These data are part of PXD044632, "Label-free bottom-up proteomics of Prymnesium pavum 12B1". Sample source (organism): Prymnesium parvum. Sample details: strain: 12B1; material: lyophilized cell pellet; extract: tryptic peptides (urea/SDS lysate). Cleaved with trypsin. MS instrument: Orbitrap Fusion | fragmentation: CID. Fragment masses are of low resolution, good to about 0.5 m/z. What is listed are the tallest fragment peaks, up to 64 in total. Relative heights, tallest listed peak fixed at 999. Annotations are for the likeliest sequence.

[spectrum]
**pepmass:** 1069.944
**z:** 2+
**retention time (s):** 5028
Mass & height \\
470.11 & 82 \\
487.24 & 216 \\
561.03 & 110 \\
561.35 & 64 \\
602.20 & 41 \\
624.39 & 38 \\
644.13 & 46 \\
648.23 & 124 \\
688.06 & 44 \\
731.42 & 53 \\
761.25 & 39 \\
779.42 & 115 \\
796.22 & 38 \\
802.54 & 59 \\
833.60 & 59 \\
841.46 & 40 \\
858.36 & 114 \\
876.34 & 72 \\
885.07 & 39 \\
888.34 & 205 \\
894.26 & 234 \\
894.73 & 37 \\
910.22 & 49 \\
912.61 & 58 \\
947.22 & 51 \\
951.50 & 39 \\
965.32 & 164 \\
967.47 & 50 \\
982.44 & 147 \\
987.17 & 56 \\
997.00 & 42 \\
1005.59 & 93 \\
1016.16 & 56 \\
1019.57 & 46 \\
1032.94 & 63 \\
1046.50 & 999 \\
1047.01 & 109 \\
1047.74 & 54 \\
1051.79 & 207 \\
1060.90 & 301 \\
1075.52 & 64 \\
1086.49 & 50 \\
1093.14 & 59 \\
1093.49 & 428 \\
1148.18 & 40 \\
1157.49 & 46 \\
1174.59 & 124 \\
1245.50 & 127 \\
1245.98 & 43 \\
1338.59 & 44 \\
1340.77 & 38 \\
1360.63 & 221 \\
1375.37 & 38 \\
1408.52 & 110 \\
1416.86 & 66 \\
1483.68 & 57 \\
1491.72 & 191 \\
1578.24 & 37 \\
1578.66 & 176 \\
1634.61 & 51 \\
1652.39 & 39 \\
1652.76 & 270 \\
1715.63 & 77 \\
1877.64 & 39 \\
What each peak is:
487.24 → y4
602.20 → y5
731.42 → y6
802.54 → y7
1046.50 → y9
1174.59 → y10
1245.50 → y11
1360.63 → y12
1491.72 → y13
1578.66 → y14
1715.63 → y15
858.36 → y15(2+)
1005.59 → y17(2+)
561.03 → b4
648.23 → b5
779.42 → b6
894.26 → b7
965.32 → b8
1093.49 → b9
1408.52 → b12
1652.76 → b14
1877.64 → b16
1157.49 → y10-17
761.25 → b6-18
876.34 → b7-18
947.22 → b8-18
1075.52 → b9-18
1634.61 → b14-18
1060.90 → precursor-18(2+)
Sequence: [Acetyl]-SYMHSMDAQPFAEDQPSR
Conf.: confident, 99%
Monoisotopic mass: 2137.8833 Da
Matched intensity: 68%
Bond coverage: 13 of 17
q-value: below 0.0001
Protein match: Golgi apparatus membrane protein TVP23 homolog (AB1Y20_008780, A0AB34IUE5)
Residues: 2-19
Protein's organism: Prymnesium parvum
Precursor neutral mass: 2137.873 Da